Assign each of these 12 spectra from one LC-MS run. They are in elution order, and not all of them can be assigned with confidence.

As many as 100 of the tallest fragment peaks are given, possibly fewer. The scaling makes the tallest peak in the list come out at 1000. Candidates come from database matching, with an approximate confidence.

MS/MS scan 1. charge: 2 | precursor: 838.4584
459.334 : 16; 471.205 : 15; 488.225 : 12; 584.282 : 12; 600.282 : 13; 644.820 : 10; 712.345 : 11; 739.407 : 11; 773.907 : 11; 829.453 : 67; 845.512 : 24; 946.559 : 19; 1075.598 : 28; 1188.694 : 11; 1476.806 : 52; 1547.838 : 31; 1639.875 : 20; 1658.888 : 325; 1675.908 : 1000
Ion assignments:
- y4, 459.334
- y8, 845.512
- y9 +T, 946.559
- y10 +E, 1075.598
- y11 +L, 1188.694
- y13 +KC(cam), 1476.806
- y14 +A, 1547.838
- b4, 488.225
- b12^2+, 644.820
- b4-17, 471.205
- b5-17, 584.282
- b6-18, 712.345
- b11-18^2+, 600.282
- prec-18^2+, 829.453
- prec, 1675.908
Candidates, best first:
* QAKC(cam)LETGETVAIKK, probability 0.99
Precursor neutral mass: 1674.902 Da
Cleavage: one end was not made by the enzyme

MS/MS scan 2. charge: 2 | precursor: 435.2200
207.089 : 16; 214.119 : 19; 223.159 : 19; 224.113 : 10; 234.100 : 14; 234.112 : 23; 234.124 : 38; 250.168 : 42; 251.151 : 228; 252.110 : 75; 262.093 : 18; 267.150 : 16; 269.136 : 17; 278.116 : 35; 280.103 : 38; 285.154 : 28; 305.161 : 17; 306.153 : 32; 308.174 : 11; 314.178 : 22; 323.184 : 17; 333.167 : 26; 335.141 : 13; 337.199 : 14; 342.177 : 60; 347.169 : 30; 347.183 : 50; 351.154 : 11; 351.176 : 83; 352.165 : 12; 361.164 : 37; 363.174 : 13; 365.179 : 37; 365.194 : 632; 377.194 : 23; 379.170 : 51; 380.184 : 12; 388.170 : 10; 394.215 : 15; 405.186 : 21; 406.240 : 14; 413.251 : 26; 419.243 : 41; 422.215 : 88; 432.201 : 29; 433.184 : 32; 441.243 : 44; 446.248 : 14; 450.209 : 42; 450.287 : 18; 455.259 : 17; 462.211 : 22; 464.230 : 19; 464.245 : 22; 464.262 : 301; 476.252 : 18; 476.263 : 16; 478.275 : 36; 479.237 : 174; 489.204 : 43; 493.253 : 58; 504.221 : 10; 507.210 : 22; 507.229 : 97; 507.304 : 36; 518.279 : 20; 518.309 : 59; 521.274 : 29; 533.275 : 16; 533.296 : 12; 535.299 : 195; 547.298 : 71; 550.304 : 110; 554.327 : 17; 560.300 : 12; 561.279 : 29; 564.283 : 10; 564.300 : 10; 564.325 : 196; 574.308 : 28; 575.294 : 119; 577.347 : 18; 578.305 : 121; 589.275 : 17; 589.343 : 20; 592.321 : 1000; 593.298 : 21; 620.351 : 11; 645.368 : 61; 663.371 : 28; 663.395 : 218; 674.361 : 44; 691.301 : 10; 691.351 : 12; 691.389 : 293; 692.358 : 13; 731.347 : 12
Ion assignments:
- y2 +VC(cam), 278.116
- y3 +G, 335.141
- b2 +IH, 251.151
- b3 +N, 365.194
- b4 +V, 464.262
- b5 +A, 535.299
- b6 +G, 592.321
- b7 +V, 691.389
- b3-18, 347.183
- b4-18, 446.248
- b6-18, 574.308
- b6-17, 575.294
- b7-17, 674.361
- a2, 223.159
- a3, 337.199
- a5, 507.304
- a6, 564.325
- a7, 663.395
- internal-NV, 214.119
- internal-HN-28, 224.113
- internal-HN, 252.110
- internal-NVA, 285.154
- internal-NVAG, 342.177
- internal-HNV, 351.176
- internal-HNVA, 422.215
Candidates, best first:
* IHNVAGVC(cam), probability 0.99
Precursor neutral mass: 868.425 Da
Cleavage: one end was not made by the enzyme

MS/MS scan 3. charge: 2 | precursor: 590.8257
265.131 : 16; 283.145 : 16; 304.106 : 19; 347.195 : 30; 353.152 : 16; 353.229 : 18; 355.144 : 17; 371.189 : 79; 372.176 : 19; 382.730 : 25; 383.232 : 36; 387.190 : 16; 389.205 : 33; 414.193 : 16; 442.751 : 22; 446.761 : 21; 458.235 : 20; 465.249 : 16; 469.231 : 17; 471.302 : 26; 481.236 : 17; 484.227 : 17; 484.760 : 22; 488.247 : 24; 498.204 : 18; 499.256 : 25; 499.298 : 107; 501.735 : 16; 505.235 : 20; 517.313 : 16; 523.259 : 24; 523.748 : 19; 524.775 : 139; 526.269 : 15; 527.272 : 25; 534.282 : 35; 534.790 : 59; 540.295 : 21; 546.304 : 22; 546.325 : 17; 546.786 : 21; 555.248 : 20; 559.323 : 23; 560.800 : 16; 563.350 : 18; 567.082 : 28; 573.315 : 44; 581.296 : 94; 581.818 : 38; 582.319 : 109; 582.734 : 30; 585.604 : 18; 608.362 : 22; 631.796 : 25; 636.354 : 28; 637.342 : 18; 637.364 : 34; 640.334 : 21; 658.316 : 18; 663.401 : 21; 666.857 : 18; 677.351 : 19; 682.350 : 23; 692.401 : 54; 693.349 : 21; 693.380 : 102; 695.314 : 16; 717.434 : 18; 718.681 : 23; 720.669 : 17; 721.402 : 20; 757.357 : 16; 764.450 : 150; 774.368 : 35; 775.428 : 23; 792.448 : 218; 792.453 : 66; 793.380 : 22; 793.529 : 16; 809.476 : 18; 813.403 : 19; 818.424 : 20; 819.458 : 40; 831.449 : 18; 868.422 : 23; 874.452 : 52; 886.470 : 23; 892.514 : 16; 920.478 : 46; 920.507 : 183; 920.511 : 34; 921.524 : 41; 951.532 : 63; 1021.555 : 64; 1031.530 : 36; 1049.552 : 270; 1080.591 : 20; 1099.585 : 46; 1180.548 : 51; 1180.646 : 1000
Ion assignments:
- y3 +QEL, 389.205
- y6 +HGV, 682.350
- y8 +LR, 951.532
- y9^2+ +Q, 540.295
- b4, 499.298
- b5 +H, 636.354
- b6 +G, 693.380
- b6^2+, 347.195
- b7 +V, 792.448
- b8 +Q, 920.507
- b9 +E, 1049.552
- y3-18, 371.189
- y3-17, 372.176
- y5-18, 527.272
- b7-17, 775.428
- b9-18, 1031.530
- a4, 471.302
- a5, 608.362
- a7, 764.450
- a8, 892.514
- a9, 1021.555
- prec-18^2+, 581.818
- prec-17^2+, 582.319
- prec, 1180.646
Candidates, best first:
* TQLRHGVQEL, probability 0.99
Protein: Keratin, type I cytoskeletal 9 (KRT9, P35527)
Precursor neutral mass: 1179.637 Da
Cleavage: one end was not made by the enzyme

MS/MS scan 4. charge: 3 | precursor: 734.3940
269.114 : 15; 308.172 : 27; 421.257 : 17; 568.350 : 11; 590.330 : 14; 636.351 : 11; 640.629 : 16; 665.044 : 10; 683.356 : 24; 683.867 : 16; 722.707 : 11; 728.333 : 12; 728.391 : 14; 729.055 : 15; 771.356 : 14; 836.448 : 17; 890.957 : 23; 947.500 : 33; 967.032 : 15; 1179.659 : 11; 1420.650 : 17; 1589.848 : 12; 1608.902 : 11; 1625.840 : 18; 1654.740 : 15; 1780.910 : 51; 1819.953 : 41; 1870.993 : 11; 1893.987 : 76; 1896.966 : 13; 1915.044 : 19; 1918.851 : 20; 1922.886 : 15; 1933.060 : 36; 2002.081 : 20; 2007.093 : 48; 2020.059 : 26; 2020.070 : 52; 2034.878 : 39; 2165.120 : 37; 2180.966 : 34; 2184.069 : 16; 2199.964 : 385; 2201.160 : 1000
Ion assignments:
- y2 +SY, 269.114
- y7, 836.448
- y17, 1780.910
- y17^2+, 890.957
- y18 +I, 1893.987
- y18^2+, 947.500
- y19 +I, 2007.093
- b3 +GHI, 308.172
- b4 +I, 421.257
- b12, 1179.659
- b12^2+, 590.330
- b14^2+ +GE, 683.356
- b18, 1819.953
- b19 +I, 1933.060
- b19^2+, 967.032
- b20 +S, 2020.070
- b19-18, 1915.044
- b20-18, 2002.081
- prec-18^3+, 728.391
- prec, 2201.160
- internal-PKQTI, 568.350
Candidates, best first:
* GHIISTTIGGKNGEPKQTISY, probability 0.90
Precursor neutral mass: 2200.160 Da
Cleavage: one end was not made by the enzyme

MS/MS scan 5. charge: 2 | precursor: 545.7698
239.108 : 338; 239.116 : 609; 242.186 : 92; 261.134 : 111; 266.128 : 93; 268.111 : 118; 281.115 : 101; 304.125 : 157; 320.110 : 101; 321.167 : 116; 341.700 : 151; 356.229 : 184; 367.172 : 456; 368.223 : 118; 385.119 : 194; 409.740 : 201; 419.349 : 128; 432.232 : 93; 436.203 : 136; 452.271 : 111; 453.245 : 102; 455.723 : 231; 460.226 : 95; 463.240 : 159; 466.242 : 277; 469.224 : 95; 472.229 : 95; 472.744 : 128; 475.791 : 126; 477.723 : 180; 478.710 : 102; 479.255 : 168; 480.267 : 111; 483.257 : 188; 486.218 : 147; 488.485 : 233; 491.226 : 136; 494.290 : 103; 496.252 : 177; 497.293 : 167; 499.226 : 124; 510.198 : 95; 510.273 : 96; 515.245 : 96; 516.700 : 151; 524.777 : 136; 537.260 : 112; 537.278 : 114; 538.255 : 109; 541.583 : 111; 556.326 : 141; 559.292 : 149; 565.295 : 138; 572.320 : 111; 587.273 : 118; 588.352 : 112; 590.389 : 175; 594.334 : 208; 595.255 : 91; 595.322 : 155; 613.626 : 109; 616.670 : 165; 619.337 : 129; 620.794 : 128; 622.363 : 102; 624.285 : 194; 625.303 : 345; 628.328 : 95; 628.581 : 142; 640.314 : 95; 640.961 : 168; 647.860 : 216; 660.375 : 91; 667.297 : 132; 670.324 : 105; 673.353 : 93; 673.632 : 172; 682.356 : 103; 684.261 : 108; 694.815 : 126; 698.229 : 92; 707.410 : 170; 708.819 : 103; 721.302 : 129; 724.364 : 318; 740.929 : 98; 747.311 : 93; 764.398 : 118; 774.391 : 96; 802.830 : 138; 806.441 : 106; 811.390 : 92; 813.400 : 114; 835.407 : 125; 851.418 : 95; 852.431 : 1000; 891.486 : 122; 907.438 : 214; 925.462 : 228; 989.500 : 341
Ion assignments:
- y2 +DF, 281.115
- y5 +KIC, 625.303
- y6 +V, 724.364
- y7 +Q, 852.431
- y8 +H, 989.500
- b2 +TH, 239.116
- b3 +Q, 367.172
- b4 +V, 466.242
- b5 +K, 594.334
- b6 +I, 707.410
- b8 +CD, 925.462
- b8^2+, 463.240
- y7-17, 835.407
- b8-18, 907.438
- prec-17^2+, 537.260
- internal-QVK, 356.229
- internal-KICD, 460.226
Candidates, best first:
* THQVKICDF, probability 0.50
* THQVKLCDF, probability 0.50
The I/L forms fit the peaks equally well.
Precursor neutral mass: 1089.525 Da

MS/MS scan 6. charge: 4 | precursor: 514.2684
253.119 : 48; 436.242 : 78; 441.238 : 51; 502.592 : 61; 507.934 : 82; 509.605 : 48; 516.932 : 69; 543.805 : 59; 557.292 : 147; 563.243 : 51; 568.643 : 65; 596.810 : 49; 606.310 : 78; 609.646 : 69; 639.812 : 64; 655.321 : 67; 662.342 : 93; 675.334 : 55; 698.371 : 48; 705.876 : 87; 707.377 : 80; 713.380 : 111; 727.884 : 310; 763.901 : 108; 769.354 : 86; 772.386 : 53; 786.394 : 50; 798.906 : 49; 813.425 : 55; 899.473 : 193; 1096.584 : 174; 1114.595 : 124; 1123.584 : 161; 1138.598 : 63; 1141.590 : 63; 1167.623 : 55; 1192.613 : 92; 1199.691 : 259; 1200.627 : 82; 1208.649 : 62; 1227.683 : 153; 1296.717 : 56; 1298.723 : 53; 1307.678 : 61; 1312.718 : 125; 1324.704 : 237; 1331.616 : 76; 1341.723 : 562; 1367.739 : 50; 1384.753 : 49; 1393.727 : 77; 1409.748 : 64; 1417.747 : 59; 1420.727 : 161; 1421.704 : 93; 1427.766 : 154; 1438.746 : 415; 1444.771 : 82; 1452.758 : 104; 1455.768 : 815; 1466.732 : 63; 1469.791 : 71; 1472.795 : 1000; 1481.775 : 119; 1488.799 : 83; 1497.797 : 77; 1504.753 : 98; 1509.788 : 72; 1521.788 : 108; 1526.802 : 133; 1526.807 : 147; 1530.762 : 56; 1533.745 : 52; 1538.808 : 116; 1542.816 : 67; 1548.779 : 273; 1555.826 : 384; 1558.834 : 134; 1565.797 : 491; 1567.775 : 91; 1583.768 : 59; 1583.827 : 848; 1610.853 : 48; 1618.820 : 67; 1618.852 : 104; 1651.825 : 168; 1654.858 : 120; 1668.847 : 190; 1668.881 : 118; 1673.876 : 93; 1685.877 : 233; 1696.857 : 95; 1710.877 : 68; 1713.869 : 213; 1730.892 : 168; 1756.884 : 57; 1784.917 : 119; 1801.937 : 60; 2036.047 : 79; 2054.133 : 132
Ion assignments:
- y2 +SF, 253.119
- b6, 786.394
- b7 +I, 899.473
- b9 +KS, 1114.595
- b10 +L, 1227.683
- b11 +N, 1341.723
- b12 +N, 1455.768
- b13 +Q, 1583.827
- b14 +F, 1730.892
- b15 +A, 1801.937
- b6-17, 769.354
- b7-18^2+, 441.238
- b9-18, 1096.584
- b11-17, 1324.704
- b12-17, 1438.746
- b13-18, 1565.797
- b14-17, 1713.869
- b15-17, 1784.917
- a10, 1199.691
- a12, 1427.766
- a13, 1555.826
Candidates, best first:
* SREREQIKSLNNQFASF, probability 0.99
Protein: Keratin, type II cytoskeletal 1 (KRT1, P04264)
Precursor neutral mass: 2053.044 Da
Cleavage: one end was not made by the enzyme

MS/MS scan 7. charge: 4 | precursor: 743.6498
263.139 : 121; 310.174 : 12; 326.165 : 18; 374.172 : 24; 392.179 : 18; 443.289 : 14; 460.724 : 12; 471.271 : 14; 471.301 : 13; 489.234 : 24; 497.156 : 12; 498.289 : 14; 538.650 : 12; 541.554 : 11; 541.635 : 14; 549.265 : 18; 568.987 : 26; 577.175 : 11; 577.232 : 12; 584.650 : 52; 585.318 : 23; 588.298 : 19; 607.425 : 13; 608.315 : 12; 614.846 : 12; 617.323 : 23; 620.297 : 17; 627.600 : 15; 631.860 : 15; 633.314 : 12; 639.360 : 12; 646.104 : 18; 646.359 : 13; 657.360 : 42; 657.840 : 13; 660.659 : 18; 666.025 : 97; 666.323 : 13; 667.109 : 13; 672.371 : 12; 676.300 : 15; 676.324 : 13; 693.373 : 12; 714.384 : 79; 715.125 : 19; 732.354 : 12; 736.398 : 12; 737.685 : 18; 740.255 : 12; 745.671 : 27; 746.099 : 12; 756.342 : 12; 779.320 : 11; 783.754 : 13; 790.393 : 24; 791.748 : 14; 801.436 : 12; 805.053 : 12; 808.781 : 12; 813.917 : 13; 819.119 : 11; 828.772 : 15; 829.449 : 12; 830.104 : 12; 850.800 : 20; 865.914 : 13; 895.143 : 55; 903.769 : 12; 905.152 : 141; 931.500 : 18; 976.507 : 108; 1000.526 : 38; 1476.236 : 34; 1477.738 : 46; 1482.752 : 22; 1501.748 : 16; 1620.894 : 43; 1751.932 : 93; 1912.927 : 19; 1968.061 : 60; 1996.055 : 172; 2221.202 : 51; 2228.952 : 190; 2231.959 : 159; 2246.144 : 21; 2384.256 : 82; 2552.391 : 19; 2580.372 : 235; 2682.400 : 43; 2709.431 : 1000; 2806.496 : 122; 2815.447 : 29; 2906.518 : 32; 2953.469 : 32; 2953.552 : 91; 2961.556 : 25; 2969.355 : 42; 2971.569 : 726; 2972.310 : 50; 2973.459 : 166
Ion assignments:
- y2 +PF, 263.139
- y3 +E, 392.179
- y5 +PV, 588.298
- y8 +PKY, 976.507
- y24, 2815.447
- b5, 471.301
- b15, 1620.894
- b16 +M, 1751.932
- b16^3+, 584.650
- b18 +PF, 1996.055
- b18^3+, 666.025
- b20 +PK, 2221.202
- b21 +Y, 2384.256
- b23 +PV, 2580.372
- b24 +E, 2709.431
- b25 +P, 2806.496
- y3-18, 374.172
- y12-17^2+, 732.354
- a18, 1968.061
- a23, 2552.391
- prec, 2971.569
- internal-YPVE, 489.234
- internal-PKYPVE, 714.384
Candidates, best first:
* GVSKVKEAMAPKHKEMPFPKYPVEPF, probability 0.90
Protein: Beta-casein (CSN2, P02666)
Precursor neutral mass: 2970.570 Da
Cleavage: one end was not made by the enzyme

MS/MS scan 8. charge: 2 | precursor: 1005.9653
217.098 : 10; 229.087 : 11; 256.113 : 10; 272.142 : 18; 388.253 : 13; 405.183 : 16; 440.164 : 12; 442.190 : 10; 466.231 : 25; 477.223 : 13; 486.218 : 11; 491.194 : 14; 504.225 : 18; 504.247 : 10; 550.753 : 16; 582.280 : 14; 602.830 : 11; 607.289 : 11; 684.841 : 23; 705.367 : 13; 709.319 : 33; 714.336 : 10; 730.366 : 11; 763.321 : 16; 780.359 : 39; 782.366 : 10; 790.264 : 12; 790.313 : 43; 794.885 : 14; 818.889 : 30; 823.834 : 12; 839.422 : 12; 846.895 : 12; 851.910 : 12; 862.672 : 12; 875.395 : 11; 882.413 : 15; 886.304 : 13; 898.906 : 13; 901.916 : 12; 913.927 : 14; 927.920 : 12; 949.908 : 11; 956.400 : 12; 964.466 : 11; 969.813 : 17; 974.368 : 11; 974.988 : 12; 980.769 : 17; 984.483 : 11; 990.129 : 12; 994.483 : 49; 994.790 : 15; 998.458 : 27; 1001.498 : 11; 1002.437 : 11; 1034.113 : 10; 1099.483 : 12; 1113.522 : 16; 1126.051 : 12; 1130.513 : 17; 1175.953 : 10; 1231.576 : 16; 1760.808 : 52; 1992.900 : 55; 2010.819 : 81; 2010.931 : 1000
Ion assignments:
- y4, 466.231
- y6 +NE, 709.319
- y7 +A, 780.359
- y9 +LT, 994.483
- y19^2+, 846.895
- y20^2+ +G, 875.395
- b7, 504.225
- b11, 790.313
- b15, 1130.513
- b16 +T, 1231.576
- b21, 1760.808
- y7-17, 763.321
- b7-18, 486.218
Candidates, best first:
* GGFGGGAGGGDGGILTANEKSTM, probability 0.90
Protein: Keratin, type I cytoskeletal 9 (KRT9, P35527)
Precursor neutral mass: 2009.916 Da
Cleavage: one end was not made by the enzyme

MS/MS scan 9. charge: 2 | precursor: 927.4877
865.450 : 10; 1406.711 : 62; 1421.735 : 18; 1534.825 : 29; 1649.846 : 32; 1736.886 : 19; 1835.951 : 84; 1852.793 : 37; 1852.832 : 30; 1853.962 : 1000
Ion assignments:
- b9, 865.450
- b14, 1421.735
- b15 +L, 1534.825
- b16 +D, 1649.846
- b17 +S, 1736.886
- prec, 1853.962
Candidates, best first:
* ESVGKGAVHDVKDVLDSV, probability 0.90
Protein: Dermcidin (DCD, P81605)
Precursor neutral mass: 1852.961 Da
Cleavage: one end was not made by the enzyme

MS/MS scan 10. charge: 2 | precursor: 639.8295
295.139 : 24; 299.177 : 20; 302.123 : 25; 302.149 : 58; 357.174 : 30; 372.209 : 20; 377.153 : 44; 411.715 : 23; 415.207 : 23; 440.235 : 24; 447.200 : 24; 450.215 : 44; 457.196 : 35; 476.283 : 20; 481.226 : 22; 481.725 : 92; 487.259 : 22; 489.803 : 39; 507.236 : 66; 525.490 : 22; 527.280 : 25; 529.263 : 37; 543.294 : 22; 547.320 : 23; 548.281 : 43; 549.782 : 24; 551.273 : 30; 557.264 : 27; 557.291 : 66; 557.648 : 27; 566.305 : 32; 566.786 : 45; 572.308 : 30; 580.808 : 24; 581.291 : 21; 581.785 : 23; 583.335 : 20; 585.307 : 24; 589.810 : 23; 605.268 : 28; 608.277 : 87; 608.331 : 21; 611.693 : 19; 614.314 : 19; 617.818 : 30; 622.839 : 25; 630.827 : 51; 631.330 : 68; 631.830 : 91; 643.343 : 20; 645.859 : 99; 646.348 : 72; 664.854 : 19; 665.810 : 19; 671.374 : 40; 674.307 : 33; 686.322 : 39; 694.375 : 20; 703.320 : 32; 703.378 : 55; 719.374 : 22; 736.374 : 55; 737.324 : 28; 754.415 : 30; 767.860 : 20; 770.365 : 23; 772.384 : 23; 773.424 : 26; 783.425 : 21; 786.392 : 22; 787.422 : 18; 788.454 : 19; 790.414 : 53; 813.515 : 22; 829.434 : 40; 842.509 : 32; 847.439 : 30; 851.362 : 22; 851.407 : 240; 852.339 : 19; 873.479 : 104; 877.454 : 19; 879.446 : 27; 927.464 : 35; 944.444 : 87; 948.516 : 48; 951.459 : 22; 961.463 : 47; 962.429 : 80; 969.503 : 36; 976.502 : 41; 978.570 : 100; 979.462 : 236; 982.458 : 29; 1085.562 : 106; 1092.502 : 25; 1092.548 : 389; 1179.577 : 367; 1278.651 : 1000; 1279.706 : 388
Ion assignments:
- y3 +FHF, 450.215
- y4 +G, 507.236
- y5 +T, 608.277
- y6 +K, 736.374
- y7 +D, 851.407
- y8 +Q, 979.462
- y9 +L, 1092.548
- y10 +S, 1179.577
- b6, 671.374
- b8 +TG, 829.434
- b9 +F, 976.502
- b10^2+ +H, 557.291
- y8-18, 961.463
- y8-17, 962.429
- y8-18^2+, 481.226
- y8-17^2+, 481.725
- y10-18^2+, 581.291
- y10-17^2+, 581.785
- b7-18, 754.415
- b10-18^2+, 548.281
- a9, 948.516
- prec-18^2+, 630.827
- prec, 1278.651
- internal-LQD, 357.174
- prec-18^2+ isotope, 631.330
- prec-18^2+ 2nd isotope, 631.830
Candidates, best first:
* VSLQDKTGFHF, probability 0.99
Protein: Chymotrypsinogen A (P00766)
Precursor neutral mass: 1277.644 Da
Cleavage: one end was not made by the enzyme

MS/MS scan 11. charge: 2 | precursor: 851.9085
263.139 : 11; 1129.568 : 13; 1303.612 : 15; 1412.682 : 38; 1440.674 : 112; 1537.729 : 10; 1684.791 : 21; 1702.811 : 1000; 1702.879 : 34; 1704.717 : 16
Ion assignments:
- y2 +PF, 263.139
- b11, 1129.568
- b13 +CA, 1303.612
- b14 +H, 1440.674
- b15 +P, 1537.729
- a14, 1412.682
- prec, 1702.811
Candidates, best first:
* SPSLRCTALEACAHPF, probability 0.90
Precursor neutral mass: 1701.802 Da

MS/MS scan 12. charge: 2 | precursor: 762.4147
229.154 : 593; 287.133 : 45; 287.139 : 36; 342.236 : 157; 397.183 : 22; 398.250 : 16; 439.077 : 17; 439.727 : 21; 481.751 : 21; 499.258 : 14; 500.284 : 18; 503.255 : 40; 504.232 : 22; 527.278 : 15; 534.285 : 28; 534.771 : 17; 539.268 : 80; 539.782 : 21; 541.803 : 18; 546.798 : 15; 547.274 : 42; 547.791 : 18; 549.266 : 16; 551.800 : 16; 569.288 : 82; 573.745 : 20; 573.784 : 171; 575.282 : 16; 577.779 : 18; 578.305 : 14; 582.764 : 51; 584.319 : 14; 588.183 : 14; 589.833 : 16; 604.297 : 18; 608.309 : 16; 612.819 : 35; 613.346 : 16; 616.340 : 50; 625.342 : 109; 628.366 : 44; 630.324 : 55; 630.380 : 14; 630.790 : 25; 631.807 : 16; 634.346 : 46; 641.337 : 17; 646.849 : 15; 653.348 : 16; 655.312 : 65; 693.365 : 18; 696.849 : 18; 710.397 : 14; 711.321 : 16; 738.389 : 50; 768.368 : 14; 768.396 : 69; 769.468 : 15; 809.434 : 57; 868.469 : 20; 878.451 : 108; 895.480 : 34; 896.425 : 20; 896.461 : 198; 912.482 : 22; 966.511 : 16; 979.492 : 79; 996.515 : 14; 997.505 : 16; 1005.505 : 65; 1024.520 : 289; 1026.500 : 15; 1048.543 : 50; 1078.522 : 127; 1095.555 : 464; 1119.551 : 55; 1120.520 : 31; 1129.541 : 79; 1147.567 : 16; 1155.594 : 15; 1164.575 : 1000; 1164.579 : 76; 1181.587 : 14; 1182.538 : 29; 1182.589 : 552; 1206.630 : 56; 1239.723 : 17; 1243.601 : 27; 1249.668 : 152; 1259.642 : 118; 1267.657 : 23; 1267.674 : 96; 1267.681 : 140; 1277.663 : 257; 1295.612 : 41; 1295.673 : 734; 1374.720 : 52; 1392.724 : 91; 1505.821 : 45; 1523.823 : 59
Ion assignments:
- y2 +PL, 229.154
- y3 +L, 342.236
- y6 +QAS, 628.366
- b3 +ANT, 287.133
- b6 +PDR, 655.312
- b7 +L, 768.396
- b8 +Q, 896.461
- b9 +Q, 1024.520
- b10 +A, 1095.555
- b11 +S, 1182.589
- b12 +L, 1295.673
- b13 +P, 1392.724
- b8-18, 878.451
- b8-18^2+, 439.727
- b10-17, 1078.522
- b10-18^2+, 539.268
- b11-18, 1164.575
- b12-18, 1277.663
- b13-18, 1374.720
- a8, 868.469
- a12, 1267.674
- prec, 1523.823
- internal-RLQ, 398.250
- internal-PDRLQQ, 738.389
Candidates, best first:
* ANTPDRLQQASLPL, probability 0.99
Protein: Chymotrypsinogen A (P00766)
Precursor neutral mass: 1522.815 Da
Cleavage: one end was not made by the enzyme

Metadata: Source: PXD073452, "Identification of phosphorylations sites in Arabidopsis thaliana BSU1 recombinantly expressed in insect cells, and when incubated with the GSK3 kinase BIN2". The specimen is from Arabidopsis thaliana. The study maps in vitro phosphorylation sites of the Arabidopsis phosphatase BSU1 (Kelch domain, phosphatase domain and full-length protein) expressed in baculovirus-infected insect cells. The proteins were analysed alone (control) or after incubation with the GSK3 kinase BIN2 expressed in E. coli, with ATP and MgCl2. Protease used: chymotrypsin.